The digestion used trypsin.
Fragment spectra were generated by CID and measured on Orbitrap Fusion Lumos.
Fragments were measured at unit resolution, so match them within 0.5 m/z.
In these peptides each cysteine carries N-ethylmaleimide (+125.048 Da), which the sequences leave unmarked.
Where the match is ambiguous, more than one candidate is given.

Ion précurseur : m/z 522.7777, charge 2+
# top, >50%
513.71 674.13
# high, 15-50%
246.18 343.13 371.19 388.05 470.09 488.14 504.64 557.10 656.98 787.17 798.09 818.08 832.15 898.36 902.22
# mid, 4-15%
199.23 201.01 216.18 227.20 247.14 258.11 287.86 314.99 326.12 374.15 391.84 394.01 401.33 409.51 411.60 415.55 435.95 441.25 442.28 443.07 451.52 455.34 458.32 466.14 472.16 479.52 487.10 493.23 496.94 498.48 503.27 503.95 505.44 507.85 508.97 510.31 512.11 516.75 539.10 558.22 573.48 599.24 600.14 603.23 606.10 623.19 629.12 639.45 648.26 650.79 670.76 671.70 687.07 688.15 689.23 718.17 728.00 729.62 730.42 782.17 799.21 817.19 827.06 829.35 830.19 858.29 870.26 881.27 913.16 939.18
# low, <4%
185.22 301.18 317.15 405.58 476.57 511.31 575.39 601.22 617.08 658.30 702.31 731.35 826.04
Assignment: AADLWNGAVK
Conf.: 0.99
PTMs: none | Chemical formula: C47H73N13O14 | Calculated monoisotopic mass: 1043.5400 Da | Precursor error: +0.8 ppm | Backbone bonds with an ion: 9 of 9 | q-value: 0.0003 | Neutral mass: 1043.541 Da | Residues the ladder does not order: none
Interpreted peaks: p-H2O++ (513.71), y6 (674.13), y5 (488.14), b5 (557.10), y8 (902.22), a4 (343.13), b9 (898.36), b4 (371.19), y7 (787.17), y2 (246.18), b3 (258.11), b5 isotope (558.22), y8++ (451.52), y9++ (487.10), y4 (374.15), b9-NH3 (881.27), b8-NH3 (782.17), b5-H2O (539.10), y3 (317.15)